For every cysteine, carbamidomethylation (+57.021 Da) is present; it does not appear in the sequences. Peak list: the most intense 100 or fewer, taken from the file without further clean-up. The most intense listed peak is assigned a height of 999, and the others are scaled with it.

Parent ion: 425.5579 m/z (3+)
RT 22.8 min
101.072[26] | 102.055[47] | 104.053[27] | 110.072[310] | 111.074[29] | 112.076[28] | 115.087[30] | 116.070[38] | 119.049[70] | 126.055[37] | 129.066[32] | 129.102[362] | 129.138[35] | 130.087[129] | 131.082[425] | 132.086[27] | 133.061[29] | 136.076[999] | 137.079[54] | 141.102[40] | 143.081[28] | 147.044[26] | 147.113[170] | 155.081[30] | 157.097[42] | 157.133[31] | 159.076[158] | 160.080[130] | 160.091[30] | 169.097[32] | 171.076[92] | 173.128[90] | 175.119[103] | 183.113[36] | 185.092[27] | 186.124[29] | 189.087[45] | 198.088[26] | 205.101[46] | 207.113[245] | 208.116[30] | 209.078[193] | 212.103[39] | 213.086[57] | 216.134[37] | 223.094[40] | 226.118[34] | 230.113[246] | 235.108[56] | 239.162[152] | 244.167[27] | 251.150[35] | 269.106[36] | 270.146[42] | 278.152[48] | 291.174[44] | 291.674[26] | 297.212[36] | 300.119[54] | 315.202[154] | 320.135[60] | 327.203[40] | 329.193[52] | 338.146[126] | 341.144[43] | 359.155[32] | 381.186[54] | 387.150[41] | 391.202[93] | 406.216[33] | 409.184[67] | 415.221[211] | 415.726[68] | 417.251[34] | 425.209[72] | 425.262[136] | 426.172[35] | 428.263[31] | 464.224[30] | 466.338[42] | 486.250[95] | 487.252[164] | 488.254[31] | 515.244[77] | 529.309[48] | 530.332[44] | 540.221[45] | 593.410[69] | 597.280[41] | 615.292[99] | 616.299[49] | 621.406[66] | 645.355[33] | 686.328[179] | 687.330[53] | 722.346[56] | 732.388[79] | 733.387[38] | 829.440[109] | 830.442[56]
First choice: SASTVPSDSKPAK
Probability correct: 99%
Calculated mass: 1273.6514 Da | Share of listed intensity explained: 27%
Peak assignments: y1-H2O+ (129.102), y1-NH3+ (130.087), a2+ (131.082), a2+ iso1 (132.086), y1+ (147.113), b2+ (159.076), int(PSD) (300.119), y3+ (315.202), int(PSDS) (387.150), y8-H2O++ (406.216), y8++ (415.221), y8++ iso1 (415.726), int(PSDSK) (515.244), y5+ (530.332), y6+ (645.355), y7+ (732.388), y7+ iso1 (733.387), y8+ (829.440), y8+ iso1 (830.442)

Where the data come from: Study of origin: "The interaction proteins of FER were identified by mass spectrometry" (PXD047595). The sample was sourced from Arabidopsis thaliana. Sample details: genotype: FER-GFP transgenic; treatment: FER-GFP pull-down. Protein digestion was performed with trypsin. Instrument = Q Exactive Plus; fragmentation = HCD.